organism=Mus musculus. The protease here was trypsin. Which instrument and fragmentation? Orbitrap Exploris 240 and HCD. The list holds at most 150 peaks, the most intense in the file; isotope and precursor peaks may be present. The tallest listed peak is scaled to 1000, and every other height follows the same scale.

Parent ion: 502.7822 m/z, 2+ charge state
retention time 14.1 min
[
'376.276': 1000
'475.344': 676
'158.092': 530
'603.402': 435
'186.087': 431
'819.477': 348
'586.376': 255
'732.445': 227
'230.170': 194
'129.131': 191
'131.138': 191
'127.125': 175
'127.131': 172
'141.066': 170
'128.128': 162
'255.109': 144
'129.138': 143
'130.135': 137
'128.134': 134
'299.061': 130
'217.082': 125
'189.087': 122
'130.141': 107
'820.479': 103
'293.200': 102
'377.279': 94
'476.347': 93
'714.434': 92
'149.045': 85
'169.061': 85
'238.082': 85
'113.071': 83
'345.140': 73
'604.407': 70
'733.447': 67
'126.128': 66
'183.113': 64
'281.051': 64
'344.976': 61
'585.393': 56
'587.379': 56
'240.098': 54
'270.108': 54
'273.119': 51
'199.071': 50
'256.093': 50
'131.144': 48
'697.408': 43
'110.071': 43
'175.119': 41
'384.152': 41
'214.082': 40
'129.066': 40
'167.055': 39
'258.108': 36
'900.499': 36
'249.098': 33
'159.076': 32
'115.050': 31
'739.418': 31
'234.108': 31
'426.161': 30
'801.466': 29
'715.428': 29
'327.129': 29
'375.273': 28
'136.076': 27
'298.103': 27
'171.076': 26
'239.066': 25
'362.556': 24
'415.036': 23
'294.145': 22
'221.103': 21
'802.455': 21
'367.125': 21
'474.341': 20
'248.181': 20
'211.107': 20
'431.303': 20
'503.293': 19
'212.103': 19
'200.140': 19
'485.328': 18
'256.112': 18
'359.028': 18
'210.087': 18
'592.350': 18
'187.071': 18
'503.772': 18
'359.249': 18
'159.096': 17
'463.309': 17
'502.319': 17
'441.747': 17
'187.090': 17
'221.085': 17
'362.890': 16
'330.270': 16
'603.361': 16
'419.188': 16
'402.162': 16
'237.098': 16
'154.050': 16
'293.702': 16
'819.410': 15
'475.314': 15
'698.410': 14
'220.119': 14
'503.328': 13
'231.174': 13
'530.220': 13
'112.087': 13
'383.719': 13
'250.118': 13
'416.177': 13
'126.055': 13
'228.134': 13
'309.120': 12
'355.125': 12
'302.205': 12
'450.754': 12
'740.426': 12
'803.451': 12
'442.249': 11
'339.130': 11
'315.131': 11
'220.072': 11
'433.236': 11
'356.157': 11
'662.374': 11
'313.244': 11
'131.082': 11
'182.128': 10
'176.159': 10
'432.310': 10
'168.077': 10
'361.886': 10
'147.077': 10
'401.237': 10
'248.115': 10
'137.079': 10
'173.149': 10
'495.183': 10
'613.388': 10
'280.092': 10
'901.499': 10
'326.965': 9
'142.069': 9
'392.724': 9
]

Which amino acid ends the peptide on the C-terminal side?
K = lysine.

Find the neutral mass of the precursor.
1003.550 Da. Working: subtract the proton mass 1.00728 from the m/z, then multiply by 2.

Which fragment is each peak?
y(1) (376.276), y(2) (475.344), y(3) (603.402), y(4) (732.445), y(5) (819.477), b(2) (186.087), b(3) (273.119), b(4) (402.162), b(5) (530.220), y(1)-NH3 (359.249), y(3)-H2O (585.393), y(3)-NH3 (586.376), y(4)-H2O (714.434), y(5)-H2O (801.466), y(5)-NH3 (802.455), y(5)-H2O++ (401.237), b(2)-H2O (168.077), b(2)-NH3 (169.061), b(3)-H2O (255.109), b(3)-NH3 (256.093), b(4)-H2O (384.152), a(2) (158.092), int(AS-CO) (131.082), int(AS-H2O) (141.066), int(AS) (159.076), int(SE-CO) (189.087), int(SE-H2O) (199.071), int(QV-CO) (200.140), int(SE) (217.082), int(QV) (228.134), int(EQ-H2O) (240.098), int(EQ) (258.108), int(SEQ-H2O) (327.129), int(SEQ) (345.140), int(ASEQ) (416.177), cleaved tag (230.170), reporter ion (126.128), reporter ion (127.125), reporter ion (127.131), reporter ion (128.128), reporter ion (128.134), reporter ion (129.131), reporter ion (129.138), reporter ion (130.135), reporter ion (130.141), reporter ion (131.138), reporter ion (131.144), int(AS-H2O) isotope (142.069), a(2) isotope (159.096), b(2) isotope (187.090), cleaved tag isotope (231.174), b(3)-H2O isotope (256.112), y(1) isotope (377.279), y(2) isotope (476.347), y(3)-NH3 isotope (587.379), y(3) isotope (604.407), y(4) isotope (733.447), y(5)-NH3 isotope (803.451), y(5) isotope (820.479)

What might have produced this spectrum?
- NASEQVK(+229.16) (0.98)

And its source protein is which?
Ketohexokinase (Khk, P97328), residues 142 to 148.

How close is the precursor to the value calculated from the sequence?
From the calculated m/z, 502.7823, an error of -0.3 ppm follows.

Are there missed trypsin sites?
No.

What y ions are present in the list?
y1, y2, y3, y4 and y5.